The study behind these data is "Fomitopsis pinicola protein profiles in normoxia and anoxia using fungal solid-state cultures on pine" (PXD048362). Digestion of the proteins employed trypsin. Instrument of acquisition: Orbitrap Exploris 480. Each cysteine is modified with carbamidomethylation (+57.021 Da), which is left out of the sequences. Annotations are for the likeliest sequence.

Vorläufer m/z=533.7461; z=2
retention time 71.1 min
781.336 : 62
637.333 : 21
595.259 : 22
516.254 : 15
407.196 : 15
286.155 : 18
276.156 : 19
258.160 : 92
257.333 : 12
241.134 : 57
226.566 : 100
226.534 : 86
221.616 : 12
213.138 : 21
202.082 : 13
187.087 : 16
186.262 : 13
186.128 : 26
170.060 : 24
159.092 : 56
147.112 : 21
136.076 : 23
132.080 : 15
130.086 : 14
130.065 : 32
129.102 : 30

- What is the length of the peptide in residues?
  Residues: 8.

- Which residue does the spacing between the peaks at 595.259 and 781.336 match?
  A gap of 186.077 fits tryptophan (W), residue mass 186.079.

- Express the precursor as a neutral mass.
  1065.478 Da; that is (m/z − 1.00728) times 2.

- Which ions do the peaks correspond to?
    129.10 y1-H2O
  130.09 y1-NH3
  147.11 y1
  159.09 imm. W
  258.16 a2
  276.16 y2
  286.16 b2
  407.20 y3
  595.26 y5
  781.34 y6

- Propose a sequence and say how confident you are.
  WVWGMMEK (near certain, 99%)

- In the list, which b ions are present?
  b2.

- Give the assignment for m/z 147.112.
  m/z 147.112 is identified as y1, representing the last residue (K), charge 1+.

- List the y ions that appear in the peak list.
  y1, y2, y3, y5 and y6.